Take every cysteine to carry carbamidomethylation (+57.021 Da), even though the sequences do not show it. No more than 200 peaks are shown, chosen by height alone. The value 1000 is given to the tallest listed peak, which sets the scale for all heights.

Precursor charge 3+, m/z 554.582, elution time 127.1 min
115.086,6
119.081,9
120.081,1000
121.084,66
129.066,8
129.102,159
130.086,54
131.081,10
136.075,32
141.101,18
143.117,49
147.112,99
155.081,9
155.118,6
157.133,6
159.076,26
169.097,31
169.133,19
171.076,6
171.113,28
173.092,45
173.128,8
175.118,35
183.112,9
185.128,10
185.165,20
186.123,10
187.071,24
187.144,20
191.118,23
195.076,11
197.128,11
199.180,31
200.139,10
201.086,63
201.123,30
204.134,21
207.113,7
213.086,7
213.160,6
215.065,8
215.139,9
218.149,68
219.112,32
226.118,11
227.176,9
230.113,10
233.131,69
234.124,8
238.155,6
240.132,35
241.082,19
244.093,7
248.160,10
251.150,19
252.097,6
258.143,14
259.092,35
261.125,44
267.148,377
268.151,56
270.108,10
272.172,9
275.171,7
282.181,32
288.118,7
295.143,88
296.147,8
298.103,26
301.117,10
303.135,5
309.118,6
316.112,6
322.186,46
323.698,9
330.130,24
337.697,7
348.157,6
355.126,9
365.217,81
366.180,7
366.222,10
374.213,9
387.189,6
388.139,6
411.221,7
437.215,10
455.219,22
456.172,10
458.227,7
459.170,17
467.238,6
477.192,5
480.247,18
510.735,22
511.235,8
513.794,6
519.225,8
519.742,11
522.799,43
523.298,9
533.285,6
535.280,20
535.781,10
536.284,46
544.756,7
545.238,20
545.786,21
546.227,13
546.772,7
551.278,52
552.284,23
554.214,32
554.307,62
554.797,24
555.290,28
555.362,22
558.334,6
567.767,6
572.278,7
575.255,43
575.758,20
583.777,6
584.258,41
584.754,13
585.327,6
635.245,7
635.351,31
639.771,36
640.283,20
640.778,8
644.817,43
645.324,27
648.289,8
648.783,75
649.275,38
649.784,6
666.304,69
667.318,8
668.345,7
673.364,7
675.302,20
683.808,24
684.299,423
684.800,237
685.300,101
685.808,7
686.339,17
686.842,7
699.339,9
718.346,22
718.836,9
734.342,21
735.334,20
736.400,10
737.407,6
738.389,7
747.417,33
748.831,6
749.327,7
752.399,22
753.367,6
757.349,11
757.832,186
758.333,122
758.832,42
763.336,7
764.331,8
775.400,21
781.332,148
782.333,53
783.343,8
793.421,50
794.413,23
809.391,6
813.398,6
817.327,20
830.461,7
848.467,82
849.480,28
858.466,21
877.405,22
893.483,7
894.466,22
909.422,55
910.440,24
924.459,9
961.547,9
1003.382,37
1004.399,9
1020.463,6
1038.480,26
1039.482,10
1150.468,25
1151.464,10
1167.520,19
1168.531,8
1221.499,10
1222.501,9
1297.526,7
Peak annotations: immonium F at 120.081, immonium F isotope at 121.084, y1-H2O at 129.102, y1-NH3 at 130.086, y1 at 147.112, internal DA-CO at 159.076, internal AE-CO at 173.092, y3++ at 183.112, internal DA at 187.071, internal FA-CO at 191.118, y2-H2O at 200.139, internal AE at 201.086, y2-NH3 at 201.123, y2 at 218.149, internal FA at 219.112, internal EK-H2O at 240.132, internal EE-H2O at 241.082, internal EK at 258.143, internal EE at 259.092, a2 at 267.148, a2 isotope at 268.151, b2 at 295.143, b2 isotope at 296.147, internal AEE at 330.130, internal FAE at 348.157, y3 at 365.217, b3 at 366.180, y3 isotope at 366.222, internal EEK at 387.189, y8++ at 455.219, internal AEEE at 459.170, internal FAEE at 477.192, y4 at 480.247, y9-H2O++ at 510.735, y9-H2O++ isotope at 511.235, y9++ at 519.742, y5 at 551.278, y5 isotope at 552.284, y10-H2O++ at 575.255, y10-H2O++ isotope at 575.758, y10++ at 584.258, y10++ isotope at 584.754, y11-H2O++ at 639.771, y11-NH3++ at 640.283, y6-H2O at 648.289, y11++ at 648.783, b11++ at 649.275, y6 at 666.304, y12-H2O++ at 675.302, y12++ at 684.299, y12++ isotope at 684.800, y12++ 2nd isotope at 685.300, y12++ 3rd isotope at 685.808, y13-H2O++ at 748.831, y13-NH3++ at 749.327, y13++ at 757.832, y13++ isotope at 758.333, y13++ 2nd isotope at 758.832, y7-H2O at 763.336, y7 at 781.332, y7 isotope at 782.333, y7 2nd isotope at 783.343, y8 at 909.422, y9-H2O at 1020.463, y9 at 1038.480, y9 isotope at 1039.482, y10-NH3 at 1150.468, y10-NH3 isotope at 1151.464, y10 at 1167.520, y10 isotope at 1168.531, b11 at 1297.526
Putative IDs:
  FFAEEEKN[Deamidated]DADFAK, firm
Mods: deamidation on N8; Monoisotopic mass: 1660.7257 Da; Matched intensity: 68%; Stretches of unproven order: none

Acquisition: Sample conditions: organism: Synechococcus; treatment: cyanophage infection. Cleavage enzyme: trypsin. Setup: Q Exactive, HCD.